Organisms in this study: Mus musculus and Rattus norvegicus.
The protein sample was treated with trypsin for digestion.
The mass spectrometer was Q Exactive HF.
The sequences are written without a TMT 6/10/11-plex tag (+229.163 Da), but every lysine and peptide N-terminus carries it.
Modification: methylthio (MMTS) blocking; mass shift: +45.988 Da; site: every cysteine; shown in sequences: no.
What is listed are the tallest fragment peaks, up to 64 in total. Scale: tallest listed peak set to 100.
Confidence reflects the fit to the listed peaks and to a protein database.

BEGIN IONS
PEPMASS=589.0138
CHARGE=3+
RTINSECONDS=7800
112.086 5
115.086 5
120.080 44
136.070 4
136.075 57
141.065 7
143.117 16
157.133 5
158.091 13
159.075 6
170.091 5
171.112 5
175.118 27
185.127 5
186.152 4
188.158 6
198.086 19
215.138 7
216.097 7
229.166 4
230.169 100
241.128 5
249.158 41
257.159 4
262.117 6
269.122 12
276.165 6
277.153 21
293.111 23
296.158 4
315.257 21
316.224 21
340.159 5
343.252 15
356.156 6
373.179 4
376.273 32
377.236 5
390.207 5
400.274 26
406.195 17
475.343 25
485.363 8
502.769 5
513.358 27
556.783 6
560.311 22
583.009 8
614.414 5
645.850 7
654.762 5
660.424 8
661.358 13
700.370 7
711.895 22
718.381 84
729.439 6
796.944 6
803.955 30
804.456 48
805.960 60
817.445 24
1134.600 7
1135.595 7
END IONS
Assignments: Imm-R-17 (112.086); Imm-F (120.080); intact tag (230.169); a1 (315.257); y3(2+) (316.224); b1 (343.252); y1 (376.273); b2 (400.274); y2 (475.343); a3 (485.363); b3 (513.358); precursor-18(3+) (583.009); y3-17 (614.414); b10(2+) (645.850); b4 (660.424); y11(2+) (711.895); y4-17 (729.439); b9 (1134.600); b9 13C (1135.595)
Peptide matches:
#1 IGLFNSSADRVK 0.99
Modifications: only the fixed ones
Molecular formula: C73[13C]8H135N19[15N]2O22
Theoretical neutral mass: 1764.0300 Da
Mass error: -5.9 ppm
Intensity explained: 37%
Cleavages seen: 7 of 11
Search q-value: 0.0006
Measured neutral mass: 1764.020 Da
Order taken from the database: N5-D9